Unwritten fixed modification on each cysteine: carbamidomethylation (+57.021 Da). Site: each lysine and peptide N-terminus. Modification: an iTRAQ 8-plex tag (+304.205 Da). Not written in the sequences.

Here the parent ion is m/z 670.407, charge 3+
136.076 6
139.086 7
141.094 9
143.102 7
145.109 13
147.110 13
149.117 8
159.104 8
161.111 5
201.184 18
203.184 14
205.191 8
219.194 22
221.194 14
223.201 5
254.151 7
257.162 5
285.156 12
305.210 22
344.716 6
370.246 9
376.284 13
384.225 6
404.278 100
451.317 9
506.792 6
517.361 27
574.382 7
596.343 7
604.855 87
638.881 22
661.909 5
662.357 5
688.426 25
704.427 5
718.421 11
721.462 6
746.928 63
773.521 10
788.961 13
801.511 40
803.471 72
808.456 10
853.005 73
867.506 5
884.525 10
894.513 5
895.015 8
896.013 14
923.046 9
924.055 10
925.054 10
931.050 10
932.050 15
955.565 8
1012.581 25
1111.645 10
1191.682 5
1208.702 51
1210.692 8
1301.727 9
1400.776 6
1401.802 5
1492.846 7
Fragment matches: y1 = 451.317, y4 = 721.462, y5 = 884.525, y6 = 955.565, y7 = 1012.581, y7^2+ = 506.792, y8 = 1111.645, y9 = 1208.702, y9^2+ = 604.855, y12^2+ = 718.421, y13 = 1492.846, y13^2+ = 746.928, y14^2+ = 803.471, b1 = 404.278, b2 = 517.361, b3 = 574.382, b5 = 688.426, b6 = 801.511, y4-NH3 = 704.427, y5-NH3 = 867.506, y9-NH3 = 1191.682, y9-NH3^2+ = 596.343, a1 = 376.284, a6 = 773.521, internal PVG = 254.151, internal IGGG = 285.156, imm. Y = 136.076, cleaved tag = 305.210
Possible identities: {"VIGGGLPVGAYGGRK": "99%"}
Modifications: only the fixed ones; Intensity explained: 61%; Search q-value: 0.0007; Protein match: glutamate-1-semialdehyde 2,1-aminomutase (PTTT1_LOCUS9835, A0A8J9S1V9); Organism: Phaeodactylum tricornutum; Precursor neutral mass: 2008.199 Da; Stretches of unproven order: G12-R14

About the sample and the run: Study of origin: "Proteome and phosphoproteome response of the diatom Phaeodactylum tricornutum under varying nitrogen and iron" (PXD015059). Source species: Phaeodactylum tricornutum. Sample details: material: cells. enzyme=trypsin. Which instrument? LTQ Orbitrap Velos.